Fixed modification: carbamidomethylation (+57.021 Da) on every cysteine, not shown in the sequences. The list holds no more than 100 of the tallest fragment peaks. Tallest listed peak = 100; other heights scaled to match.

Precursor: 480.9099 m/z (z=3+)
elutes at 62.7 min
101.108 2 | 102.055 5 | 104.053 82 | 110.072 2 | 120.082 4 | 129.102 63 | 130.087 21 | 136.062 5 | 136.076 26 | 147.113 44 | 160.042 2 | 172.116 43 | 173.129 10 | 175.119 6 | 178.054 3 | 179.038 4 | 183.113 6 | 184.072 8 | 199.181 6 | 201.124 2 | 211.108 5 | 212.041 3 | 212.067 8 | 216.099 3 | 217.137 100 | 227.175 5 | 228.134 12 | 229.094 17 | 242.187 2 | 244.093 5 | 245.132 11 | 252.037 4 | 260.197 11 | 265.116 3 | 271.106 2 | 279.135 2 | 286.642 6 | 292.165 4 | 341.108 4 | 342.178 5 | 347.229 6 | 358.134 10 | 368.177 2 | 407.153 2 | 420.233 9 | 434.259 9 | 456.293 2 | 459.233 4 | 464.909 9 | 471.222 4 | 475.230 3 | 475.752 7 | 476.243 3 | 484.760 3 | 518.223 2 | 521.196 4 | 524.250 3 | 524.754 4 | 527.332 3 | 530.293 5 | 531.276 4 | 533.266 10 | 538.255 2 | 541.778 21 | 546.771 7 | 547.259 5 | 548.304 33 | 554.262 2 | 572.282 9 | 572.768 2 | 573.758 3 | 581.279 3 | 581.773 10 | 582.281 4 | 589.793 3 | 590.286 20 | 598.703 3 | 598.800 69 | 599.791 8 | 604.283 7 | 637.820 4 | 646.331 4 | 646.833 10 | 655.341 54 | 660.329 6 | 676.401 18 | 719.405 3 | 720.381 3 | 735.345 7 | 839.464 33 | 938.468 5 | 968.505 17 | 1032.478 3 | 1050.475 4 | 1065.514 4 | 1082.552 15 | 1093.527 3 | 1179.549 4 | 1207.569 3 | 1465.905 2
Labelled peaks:
147.113 y1
260.197 y2
347.229 y3
434.259 y4
548.304 y5
676.401 y6
839.464 y7
420.233 y7 2+
968.505 y8
484.760 y8 2+
1082.552 y9
541.778 y9 2+
598.800 y10 2+
655.341 y11 2+
245.132 b2
129.102 y1-H2O
130.087 y1-NH3
242.187 y2-H2O
530.293 y5-H2O
531.276 y5-NH3
475.752 y8-H2O 2+
476.243 y8-NH3 2+
1065.514 y9-NH3
533.266 y9-NH3 2+
589.793 y10-H2O 2+
590.286 y10-NH3 2+
646.331 y11-H2O 2+
646.833 y11-NH3 2+
217.137 a2
475.230 prec-NH3 3+
173.129 internal SL-CO
183.113 internal SL-H2O
201.124 internal SL
216.099 internal NE-CO
228.134 internal LN
229.094 internal NN
244.093 internal NE
292.165 internal YK
342.178 internal LNN
358.134 internal NNE
407.153 internal NEY
471.222 internal LNNE
521.196 internal NNEY
101.108 imm(K)
102.055 imm(E)
104.053 imm(M)
136.076 imm(Y)
Ranking:
* MLNNEYKNSSLK 99%
Modified residues: none
Mass error: +0.0 ppm
Matched intensity: 75%
Bond coverage: 11 of 11
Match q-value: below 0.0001
Protein match: Ribose-phosphate pyrophosphokinase (prs, P65236)
Location: 1-12
Neutral mass: 1439.708 Da

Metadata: Derived from Staphylococcus aureus. Sample conditions: material: cytoplasmic proteins; method: label-free nanoLC-MS/MS. Proteolysis was carried out with trypsin.